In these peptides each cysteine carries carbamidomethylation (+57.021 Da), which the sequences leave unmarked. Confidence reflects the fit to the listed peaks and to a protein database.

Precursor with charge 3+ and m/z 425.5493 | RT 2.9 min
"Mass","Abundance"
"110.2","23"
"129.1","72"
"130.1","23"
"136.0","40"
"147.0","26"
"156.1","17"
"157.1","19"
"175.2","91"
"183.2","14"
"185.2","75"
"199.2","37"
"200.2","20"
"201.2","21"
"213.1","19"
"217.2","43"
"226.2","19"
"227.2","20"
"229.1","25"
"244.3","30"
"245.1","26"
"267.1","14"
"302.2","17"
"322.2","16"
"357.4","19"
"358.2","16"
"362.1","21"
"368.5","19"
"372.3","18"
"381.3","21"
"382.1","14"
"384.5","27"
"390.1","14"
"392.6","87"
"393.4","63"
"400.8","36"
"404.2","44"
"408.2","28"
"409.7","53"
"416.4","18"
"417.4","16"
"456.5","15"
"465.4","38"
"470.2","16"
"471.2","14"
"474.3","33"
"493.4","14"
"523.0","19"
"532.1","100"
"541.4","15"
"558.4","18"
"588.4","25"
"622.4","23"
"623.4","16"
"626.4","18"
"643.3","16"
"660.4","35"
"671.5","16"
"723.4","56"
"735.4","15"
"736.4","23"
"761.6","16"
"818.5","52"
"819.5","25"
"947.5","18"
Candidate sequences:
  VLDEGTQKNDR (confident)
Modified residues: none
Elemental formula: C51H87N17O21
Theoretical neutral mass: 1273.6262 Da
Precursor error: -0.1 ppm
Matched intensity: 38%
Backbone bonds with an ion: 9 of 10
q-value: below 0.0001
From protein: Thymidylate synthase (thyA, P0A886)
Location: 11-21
Residues whose order the peaks leave open: Q7-K8
Ion assignments: 175.2 -> y1; 404.2 -> y3; 660.4 -> y5; 381.3 -> y6^2+; 818.5 -> y7; 409.7 -> y7^2+; 947.5 -> y8; 474.3 -> y8^2+; 532.1 -> y9^2+; 588.4 -> y10^2+; 392.6 -> y10^3+; 213.1 -> b2; 493.4 -> b9^2+; 185.2 -> a2; 372.3 -> b7^2+ or y6-H2O^2+; 819.5 -> y7 13C

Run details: Sample source (organism): Escherichia coli. Conditions of this sample: material: cell pellet; medium: Mueller-Hinton II broth; time: overnight culture. The peptides result from digestion with trypsin. Measured on Orbitrap Fusion Lumos (HCD). Fragment m/z values are accurate only to about 0.5.